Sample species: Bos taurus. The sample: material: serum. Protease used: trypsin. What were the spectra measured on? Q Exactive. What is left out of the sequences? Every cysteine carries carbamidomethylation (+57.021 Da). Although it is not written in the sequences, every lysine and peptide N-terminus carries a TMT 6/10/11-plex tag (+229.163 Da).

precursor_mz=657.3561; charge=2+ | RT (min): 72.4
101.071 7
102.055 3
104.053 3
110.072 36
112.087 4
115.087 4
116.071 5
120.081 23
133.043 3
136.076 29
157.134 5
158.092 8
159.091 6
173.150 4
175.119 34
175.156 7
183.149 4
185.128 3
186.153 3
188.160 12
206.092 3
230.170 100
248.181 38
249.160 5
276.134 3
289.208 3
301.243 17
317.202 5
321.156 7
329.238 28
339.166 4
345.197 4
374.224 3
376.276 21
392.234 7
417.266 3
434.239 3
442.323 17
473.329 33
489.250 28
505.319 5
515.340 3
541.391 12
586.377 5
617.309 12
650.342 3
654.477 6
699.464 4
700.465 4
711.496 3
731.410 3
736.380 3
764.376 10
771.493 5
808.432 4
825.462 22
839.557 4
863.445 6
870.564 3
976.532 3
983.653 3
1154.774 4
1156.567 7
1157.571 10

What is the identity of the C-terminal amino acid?
R (arginine).

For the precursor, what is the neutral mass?
A neutral mass of 1312.698 Da follows from (m/z − 1.00728) × 2.

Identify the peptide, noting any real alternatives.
{"SGN(+0.98)QFVLYR": 0.99}

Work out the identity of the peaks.
imm. Q 101.071
imm. R-NH3 112.087
imm. F 120.081
imm. Y 136.076
y1-NH3 158.092
y1 175.119
whole tag 230.170
a1 289.208
b1 317.202
y2-NH3 321.156
b2 374.224
y3-NH3 434.239
b3 489.250
b4 617.309
a5 736.380
b5 764.376
y6-NH3 808.432
y6 825.462
b6 863.445
b7 976.532

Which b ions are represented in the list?
b1, b2, b3, b4, b5, b6 and b7.